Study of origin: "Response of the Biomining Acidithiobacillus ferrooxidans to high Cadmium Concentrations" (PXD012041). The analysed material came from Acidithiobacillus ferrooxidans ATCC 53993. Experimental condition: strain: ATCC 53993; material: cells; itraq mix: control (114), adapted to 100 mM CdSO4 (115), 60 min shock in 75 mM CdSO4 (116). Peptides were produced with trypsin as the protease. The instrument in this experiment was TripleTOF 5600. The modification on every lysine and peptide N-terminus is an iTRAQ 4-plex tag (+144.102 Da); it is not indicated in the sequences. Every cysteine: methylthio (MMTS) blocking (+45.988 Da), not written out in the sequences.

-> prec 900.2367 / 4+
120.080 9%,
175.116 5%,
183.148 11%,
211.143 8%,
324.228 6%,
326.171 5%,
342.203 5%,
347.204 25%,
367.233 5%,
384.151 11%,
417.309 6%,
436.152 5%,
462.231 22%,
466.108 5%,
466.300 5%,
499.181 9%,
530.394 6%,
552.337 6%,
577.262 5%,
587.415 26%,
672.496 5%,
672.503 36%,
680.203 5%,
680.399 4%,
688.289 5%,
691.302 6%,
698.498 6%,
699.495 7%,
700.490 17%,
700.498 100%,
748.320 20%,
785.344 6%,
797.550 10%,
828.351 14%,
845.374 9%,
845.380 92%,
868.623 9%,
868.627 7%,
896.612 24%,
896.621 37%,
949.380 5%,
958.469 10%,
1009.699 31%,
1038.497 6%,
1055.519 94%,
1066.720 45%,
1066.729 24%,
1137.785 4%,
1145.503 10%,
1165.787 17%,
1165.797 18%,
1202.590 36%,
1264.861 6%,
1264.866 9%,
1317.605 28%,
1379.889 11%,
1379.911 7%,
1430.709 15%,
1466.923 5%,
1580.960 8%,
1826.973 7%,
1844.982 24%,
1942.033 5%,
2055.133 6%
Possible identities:
- KLGIPVIGVVDSNCDPLLIDFPIPGNDDATR, near certain, 99%
Modifications: only the fixed ones
Monoisotopic mass: 3596.8826 Da
Intensity explained: 75%
Bond coverage: 28 of 30
From protein: Small ribosomal subunit protein uS2 (rpsB, A0A2W1KH19)
Protein positions: 179-209
Organism: Acidithiobacillus ferrooxidans
Neutral mass: 3596.918 Da
Order not fixed by the main ion series: C14-D15, A29-T30
Peak annotations:
120.080 9% [imm(F)],
175.116 5% [y1],
183.148 11% [int(IP-CO)],
211.143 8% [int(IP)],
324.228 6% [int(PLL)],
326.171 5% [int(DPL)],
342.203 5% [int(LID)],
347.204 25% [y3],
367.233 5% [int(GIPV)],
384.151 11% [int(PGND)],
417.309 6% [b1],
436.152 5% [unassigned],
462.231 22% [y4],
466.108 5% [int(DSNC)],
466.300 5% [int(PVIGV)],
499.181 9% [int(PGNDD)],
530.394 6% [b2],
552.337 6% [int(PLLID)],
577.262 5% [y5],
587.415 26% [b3],
672.496 5% [unassigned],
672.503 36% [a4],
680.203 5% [unassigned],
680.399 4% [unassigned],
688.289 5% [unassigned],
691.302 6% [y6],
698.498 6% [unassigned],
699.495 7% [unassigned],
700.490 17% [unassigned],
700.498 100% [b4],
748.320 20% [y7],
785.344 6% [unassigned],
797.550 10% [b5],
828.351 14% [y8-NH3],
845.374 9% [y8],
845.380 92% [unassigned],
868.623 9% [a6],
868.627 7% [unassigned],
896.612 24% [unassigned],
896.621 37% [b6],
949.380 5% [unassigned],
958.469 10% [y9],
1009.699 31% [b7],
1038.497 6% [y10-NH3],
1055.519 94% [y10],
1066.720 45% [b8],
1066.729 24% [unassigned],
1137.785 4% [unassigned],
1145.503 10% [unassigned],
1165.787 17% [b9],
1165.797 18% [unassigned],
1202.590 36% [y11],
1264.861 6% [b10],
1264.866 9% [unassigned],
1317.605 28% [y12],
1379.889 11% [b11],
1379.911 7% [unassigned],
1430.709 15% [y13],
1466.923 5% [b12],
1580.960 8% [b13],
1826.973 7% [b15-H2O],
1844.982 24% [b15],
1942.033 5% [b16],
2055.133 6% [b17]